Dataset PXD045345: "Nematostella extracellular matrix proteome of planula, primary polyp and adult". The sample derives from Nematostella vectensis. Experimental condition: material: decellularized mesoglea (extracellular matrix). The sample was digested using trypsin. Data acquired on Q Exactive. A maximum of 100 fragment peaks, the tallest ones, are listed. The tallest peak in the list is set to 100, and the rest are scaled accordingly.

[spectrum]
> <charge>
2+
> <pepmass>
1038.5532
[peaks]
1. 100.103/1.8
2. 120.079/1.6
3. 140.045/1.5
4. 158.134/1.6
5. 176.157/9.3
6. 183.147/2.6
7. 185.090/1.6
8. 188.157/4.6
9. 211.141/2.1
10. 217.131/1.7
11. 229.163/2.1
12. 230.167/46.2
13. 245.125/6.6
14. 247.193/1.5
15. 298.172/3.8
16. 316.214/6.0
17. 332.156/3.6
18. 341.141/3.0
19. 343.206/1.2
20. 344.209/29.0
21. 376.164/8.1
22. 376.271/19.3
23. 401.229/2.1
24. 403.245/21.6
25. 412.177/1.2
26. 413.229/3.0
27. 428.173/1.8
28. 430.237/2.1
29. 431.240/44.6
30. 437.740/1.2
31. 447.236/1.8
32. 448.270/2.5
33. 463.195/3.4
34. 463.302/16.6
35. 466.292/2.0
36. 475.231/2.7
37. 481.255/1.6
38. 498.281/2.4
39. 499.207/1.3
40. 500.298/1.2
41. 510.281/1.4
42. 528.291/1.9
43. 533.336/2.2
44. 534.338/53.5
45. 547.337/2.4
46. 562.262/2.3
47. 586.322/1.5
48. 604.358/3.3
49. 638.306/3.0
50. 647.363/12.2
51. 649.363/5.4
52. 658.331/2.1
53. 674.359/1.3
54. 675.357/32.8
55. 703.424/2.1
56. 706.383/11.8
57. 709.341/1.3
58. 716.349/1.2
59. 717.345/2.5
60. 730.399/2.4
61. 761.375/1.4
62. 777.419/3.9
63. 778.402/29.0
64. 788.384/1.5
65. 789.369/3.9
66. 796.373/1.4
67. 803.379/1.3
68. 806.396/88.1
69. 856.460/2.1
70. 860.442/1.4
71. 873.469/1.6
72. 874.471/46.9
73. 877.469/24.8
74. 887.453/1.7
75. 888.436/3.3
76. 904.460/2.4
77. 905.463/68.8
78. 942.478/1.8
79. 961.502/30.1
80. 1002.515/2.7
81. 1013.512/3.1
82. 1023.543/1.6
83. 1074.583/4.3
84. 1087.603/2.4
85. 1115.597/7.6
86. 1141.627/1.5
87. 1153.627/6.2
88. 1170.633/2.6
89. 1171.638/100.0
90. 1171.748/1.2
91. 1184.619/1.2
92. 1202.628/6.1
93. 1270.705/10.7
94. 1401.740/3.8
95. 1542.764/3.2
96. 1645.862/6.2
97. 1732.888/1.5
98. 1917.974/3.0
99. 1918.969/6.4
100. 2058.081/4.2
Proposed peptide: (+229.16)-NSPFMVPISPAGDASK(+229.16)
Estimated confidence: 99%
PTMs: a TMT 6/10/11-plex tag on the N-terminus and a TMT 6/10/11-plex tag on K16
Molecular formula: C87[13C]8H152N20[15N]2O27S
Theoretical neutral mass: 2075.1127 Da
Mass error: -10.0 ppm
Matched intensity: 89%
Bonds covered: 15 of 15
Protein's organism: Nematostella vectensis
Neutral mass: 2075.092 Da
Order not fixed by the main ion series: none
Fragment annotation: F immonium at 120.079, internal PI-CO at 183.147, internal SP at 185.090, internal PI at 211.141, internal PF-CO at 217.131, tag ion at 230.167, internal PF at 245.125, internal PIS at 298.172, a1 at 316.214, internal SPF at 332.156, internal PAGD at 341.141, b1 at 344.209, internal PFM at 376.164, y1 at 376.271, a2 at 403.245, internal PAGDA at 412.177, b2-H2O at 413.229, b2 at 431.240, internal SPFM at 463.195, y2 at 463.302, internal PFMV at 475.231, y8++ at 481.255, internal PAGDAS at 499.207, a3 at 500.298, b3-H2O at 510.281, b3 at 528.291, y3 at 534.338, y10++ at 586.322, a4 at 647.363, y4 at 649.363, b4-NH3 at 658.331, b4 at 675.357, y5 at 706.383, y6 at 777.419, a5 at 778.402, b5-H2O at 788.384, b5-NH3 at 789.369, b5 at 806.396, y7-H2O at 856.460, y7 at 874.471, a6 at 877.469, b6-H2O at 887.453, b6-NH3 at 888.436, b6 at 905.463, y8 at 961.502, b7 at 1002.515, y9 at 1074.583, a8 at 1087.603, b8 at 1115.597, y10-H2O at 1153.627, y10 at 1171.638, b9-H2O at 1184.619, b9 at 1202.628, y11 at 1270.705, y12 at 1401.740, b13 at 1542.764, y14 at 1645.862, y15 at 1732.888